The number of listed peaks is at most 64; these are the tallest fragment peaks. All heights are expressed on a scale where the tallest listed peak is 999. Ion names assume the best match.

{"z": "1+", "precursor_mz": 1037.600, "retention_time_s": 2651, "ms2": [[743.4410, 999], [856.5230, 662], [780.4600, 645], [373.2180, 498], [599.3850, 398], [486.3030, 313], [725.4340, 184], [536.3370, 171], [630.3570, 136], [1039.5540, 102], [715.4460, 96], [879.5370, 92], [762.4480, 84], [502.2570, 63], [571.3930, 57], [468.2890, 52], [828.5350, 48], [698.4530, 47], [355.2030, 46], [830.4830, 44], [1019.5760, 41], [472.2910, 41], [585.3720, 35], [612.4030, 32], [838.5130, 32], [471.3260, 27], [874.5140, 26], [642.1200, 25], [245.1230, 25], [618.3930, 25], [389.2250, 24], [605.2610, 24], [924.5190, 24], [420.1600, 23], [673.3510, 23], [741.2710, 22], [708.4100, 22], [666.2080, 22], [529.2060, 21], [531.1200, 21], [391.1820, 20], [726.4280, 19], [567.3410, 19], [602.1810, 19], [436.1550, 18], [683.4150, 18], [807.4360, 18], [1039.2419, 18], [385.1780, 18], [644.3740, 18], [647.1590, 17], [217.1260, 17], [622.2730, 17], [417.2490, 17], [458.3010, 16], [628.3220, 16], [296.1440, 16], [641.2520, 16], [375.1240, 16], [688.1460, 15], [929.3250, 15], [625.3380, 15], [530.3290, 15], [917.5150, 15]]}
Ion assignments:
245.1230 internal PF
355.2030 b4
373.2180 internal PFK
472.2910 internal VPFK
486.3030 internal PFKI
502.2570 b5
536.3370 y4
599.3850 internal PFKIL
630.3570 b6
683.4150 y5
715.4460 a7
725.4340 b7-H2O
726.4280 b7-NH3
743.4410 b7
780.4600 y6
828.5350 a8
838.5130 b8-H2O
856.5230 b8
879.5370 y7
1019.5760 precursor-H2O
Peptide call: SAVPFKILY - high
Modified residues: none
Molecular formula: C52H80N10O12
Intensity explained: 80%
Bonds covered: 7 of 8
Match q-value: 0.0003
Source protein: Receptor-type tyrosine-protein phosphatase F (PTPRF, P10586)
Protein positions: 1040-1048

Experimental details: In terms of species, the sample is from Homo sapiens. Experimental condition: material: pleural effusion cells; clinical group: epithelioid malignant pleural mesothelioma; extract: HLA class I peptides (W6/32 immunoprecipitation). Digestion enzyme: none used. Instrument = Bruker Daltonics timsTOF series.